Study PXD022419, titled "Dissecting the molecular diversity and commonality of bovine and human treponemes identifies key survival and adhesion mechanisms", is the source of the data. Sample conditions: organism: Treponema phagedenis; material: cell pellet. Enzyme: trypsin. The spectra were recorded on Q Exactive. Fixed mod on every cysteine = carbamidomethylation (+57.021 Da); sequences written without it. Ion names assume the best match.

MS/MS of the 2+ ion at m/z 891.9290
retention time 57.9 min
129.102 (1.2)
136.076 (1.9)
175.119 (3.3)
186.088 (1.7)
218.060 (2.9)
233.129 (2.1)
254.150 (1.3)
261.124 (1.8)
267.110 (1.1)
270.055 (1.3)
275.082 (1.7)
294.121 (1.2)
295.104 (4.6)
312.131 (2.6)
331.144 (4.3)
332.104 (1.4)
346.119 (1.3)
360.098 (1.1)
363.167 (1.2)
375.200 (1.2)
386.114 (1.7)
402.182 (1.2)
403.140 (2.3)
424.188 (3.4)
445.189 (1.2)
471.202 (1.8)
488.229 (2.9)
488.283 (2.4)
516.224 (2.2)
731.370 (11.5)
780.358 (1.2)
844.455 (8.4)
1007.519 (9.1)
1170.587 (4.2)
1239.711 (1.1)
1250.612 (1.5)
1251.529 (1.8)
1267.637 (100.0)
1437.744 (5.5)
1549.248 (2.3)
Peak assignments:
| m/z | ion |
|---|---|
| 175.119 | y1 |
| 375.200 | y3 |
| 488.283 | y4 |
| 731.370 | y7 |
| 844.455 | y8 |
| 1007.519 | y9 |
| 1170.587 | y10 |
| 1267.637 | y11 |
| 1437.744 | y13 |
| 186.088 | b2 |
| 346.119 | b3 |
| 403.140 | b4 |
| 516.224 | b5 |
| 1250.612 | y11-NH3 |
| 386.114 | b4-NH3 |
| 488.229 | a5 |
| 218.060 | int. CG |
| 233.129 | int. PY-CO |
| 261.124 | int. PY |
| 275.082 | int. NC |
| 331.144 | int. CGL |
| 332.104 | int. NCG |
| 424.188 | int. PYY |
| 445.189 | int. NCGL |
| 136.076 | imm(Y) |
Possible identities:
1) ANCGLPYYIGGEIAER | almost certain
Modified residues: only the fixed ones
Monoisotopic mass: 1781.8407 Da
Error: +1.6 ppm
Intensity explained: 88%
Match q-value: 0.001
Protein: Pyridine nucleotide-disulfide oxidoreductase (FUT82_17000, A0A0B7GSM5)
Protein positions: 40-55
Neutral mass: 1781.843 Da
Specificity: one end was not made by the enzyme
Residues the ladder does not order: A1-N2, G10-E12, A14-E15